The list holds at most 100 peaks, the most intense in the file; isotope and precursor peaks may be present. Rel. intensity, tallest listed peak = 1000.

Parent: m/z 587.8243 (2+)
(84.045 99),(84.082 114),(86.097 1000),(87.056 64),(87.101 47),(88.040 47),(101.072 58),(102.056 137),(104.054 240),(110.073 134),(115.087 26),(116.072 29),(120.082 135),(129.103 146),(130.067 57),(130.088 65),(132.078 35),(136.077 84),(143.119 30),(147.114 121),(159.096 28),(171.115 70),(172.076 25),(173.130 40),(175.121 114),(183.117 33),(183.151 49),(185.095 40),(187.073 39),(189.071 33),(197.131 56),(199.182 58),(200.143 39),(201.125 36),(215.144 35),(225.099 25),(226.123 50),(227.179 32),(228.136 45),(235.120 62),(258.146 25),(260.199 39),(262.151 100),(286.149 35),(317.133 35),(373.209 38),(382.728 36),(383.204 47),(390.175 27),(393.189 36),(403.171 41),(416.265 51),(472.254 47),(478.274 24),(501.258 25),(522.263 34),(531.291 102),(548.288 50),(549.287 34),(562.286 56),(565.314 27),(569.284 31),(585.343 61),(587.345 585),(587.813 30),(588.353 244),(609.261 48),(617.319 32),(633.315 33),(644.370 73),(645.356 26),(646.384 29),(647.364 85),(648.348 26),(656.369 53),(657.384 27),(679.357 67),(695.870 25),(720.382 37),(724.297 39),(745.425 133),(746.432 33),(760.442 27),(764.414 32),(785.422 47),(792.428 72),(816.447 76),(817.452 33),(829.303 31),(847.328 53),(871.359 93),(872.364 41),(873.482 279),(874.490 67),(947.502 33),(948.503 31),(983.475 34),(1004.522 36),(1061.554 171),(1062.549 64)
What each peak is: 175.121 is y1 +R, 416.265 is y3 +IQ, 531.291 is y4 +D, 644.370 is y5 +L, 745.425 is y6 +T, 373.209 is y6^2, 816.447 is y7 +A, 873.482 is y8 +G, 1004.522 is y9 +M, 1061.554 is y10 +G, 171.115 is b2 +IG, 286.149 is y2-17, 522.263 is y10-18^2, 983.475 is b10-17, 143.119 is a2, 84.045 is Q-17 immonium, 86.097 is L/I immonium, 88.040 is D immonium, 101.072 is Q immonium, 104.054 is M immonium, 87.101 is L/I immonium 13C, 746.432 is y6 13C, 817.452 is y7 13C, 874.490 is y8 13C, 1062.549 is y10 13C
Putative IDs:
#1 IGMGATLDIQR - 99%
Mods: none; Molecular formula: C49H87N15O16S; Theoretical neutral mass: 1173.6176 Da; Bond coverage: 9 of 10; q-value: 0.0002; Stretches of unproven order: I9-Q10
Further peaks fit a co-eluting peptide: RSEVLAEESIVC(cam)LQK (3+, m/z 587.65): 147.114 is y1, 472.254 is b4, 548.288 is y4, 760.442 is y6, 785.422 is b7

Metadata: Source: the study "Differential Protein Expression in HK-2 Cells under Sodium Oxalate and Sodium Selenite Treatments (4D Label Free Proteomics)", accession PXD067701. The specimen is from Homo sapiens. Proteolytic enzyme: trypsin. The mass spectrometer used was Q Exactive, with HCD as the fragmentation method.